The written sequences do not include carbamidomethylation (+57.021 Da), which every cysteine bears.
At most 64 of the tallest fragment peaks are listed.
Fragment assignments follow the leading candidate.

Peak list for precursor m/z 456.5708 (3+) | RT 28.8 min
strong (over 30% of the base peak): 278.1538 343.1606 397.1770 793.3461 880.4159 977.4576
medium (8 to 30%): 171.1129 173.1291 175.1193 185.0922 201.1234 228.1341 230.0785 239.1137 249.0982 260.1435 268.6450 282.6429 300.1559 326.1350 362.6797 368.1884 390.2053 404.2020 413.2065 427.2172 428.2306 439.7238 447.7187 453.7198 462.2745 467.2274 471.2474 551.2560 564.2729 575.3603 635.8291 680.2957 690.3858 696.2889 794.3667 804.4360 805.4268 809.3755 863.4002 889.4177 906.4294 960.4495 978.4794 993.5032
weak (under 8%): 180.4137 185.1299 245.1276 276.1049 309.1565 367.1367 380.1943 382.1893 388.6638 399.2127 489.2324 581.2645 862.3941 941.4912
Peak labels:
- y2, 278.1538
- y4, 462.2745
- y5, 575.3603
- y6, 690.3858
- y7, 804.4360
- y8, 941.4912
- y8++, 471.2474
- y11++, 635.8291
- b2, 185.0922
- b4, 427.2172
- b5, 564.2729
- b5++, 282.6429
- b7, 793.3461
- b7++, 397.1770
- b8, 906.4294
- b8++, 453.7198
- b9, 977.4576
- b9++, 489.2324
- y2-H2O, 260.1435
- b7-NH3++, 388.6638
- b8-NH3, 889.4177
- b9-NH3, 960.4495
- int SL-CO, 173.1291
- int IA, 185.1299
- int SL, 201.1234
- int ND, 230.0785
- int DIA, 300.1559
- int NDI, 343.1606
- int HND, 367.1367
- int LEH, 380.1943
- int SLEH, 467.2274
Peptide candidates:
1. PSLEHNDIALMK - very high
Modifications: none
Monoisotopic mass: 1366.6915 Da
Error: -0.7 ppm
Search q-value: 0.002
From protein: Acrosin (ACR, M3XRX2)

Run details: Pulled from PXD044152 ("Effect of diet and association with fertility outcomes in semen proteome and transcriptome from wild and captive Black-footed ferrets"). Species sampled: Mustela nigripes. The digesting enzyme was trypsin.